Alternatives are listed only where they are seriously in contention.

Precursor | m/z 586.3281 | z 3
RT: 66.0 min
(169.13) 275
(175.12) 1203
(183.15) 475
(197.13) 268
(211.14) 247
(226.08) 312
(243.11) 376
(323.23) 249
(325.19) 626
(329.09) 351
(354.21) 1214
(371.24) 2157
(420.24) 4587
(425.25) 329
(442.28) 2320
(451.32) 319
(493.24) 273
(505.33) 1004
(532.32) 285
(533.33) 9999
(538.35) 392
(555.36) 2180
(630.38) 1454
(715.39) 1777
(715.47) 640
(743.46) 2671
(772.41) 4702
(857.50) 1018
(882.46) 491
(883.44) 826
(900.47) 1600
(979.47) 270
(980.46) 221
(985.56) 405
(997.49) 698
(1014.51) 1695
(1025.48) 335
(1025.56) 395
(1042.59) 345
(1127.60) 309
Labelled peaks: y1 +R 175.12, y3 +PV 371.24, y4 +A 442.28, y5 +L 555.36, y6 +C(cam) 715.39, y7 +G 772.41, y8 +Q 900.47, y9 +N 1014.51, y10 +L 1127.60, b1 +(tmtpro)-D 420.24, b2 +I 533.33, b3 +P 630.38, b4 +L 743.46, b5 +N 857.50, b6 +Q 985.56, b7 +G 1042.59, y3-NH3 354.21, y4-NH3 425.25, y8-NH3 883.44, y9-NH3 997.49, b7-NH3 1025.56, a2 505.33, a4 715.47, PV-CO internal 169.13, IP-CO internal 183.15, PV internal 197.13, IP internal 211.14, NQ internal 243.11, PLN internal 325.19
Sequences that fit:
#1 (tmtpro)-DIPLNQGC(cam)LAPVR (prob. 0.99)
Modified residues: a TMTpro tag on the N-terminus and carbamidomethylation on C8
Calculated monoisotopic mass: 1755.9626 Da
Mass error: -0.1 ppm
Cleavages seen: 11 of 12
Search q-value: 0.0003
Stretches of unproven order: P11-V12

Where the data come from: The sample is from Rattus norvegicus. Conditions of this sample: material: hippocampus; time: aged (70 weeks old at start); tmt mix: ethanol gavage and water gavage rats; fraction: 2. Digestion was done with trypsin. Tandem mass spectra were obtained on Q Exactive HF.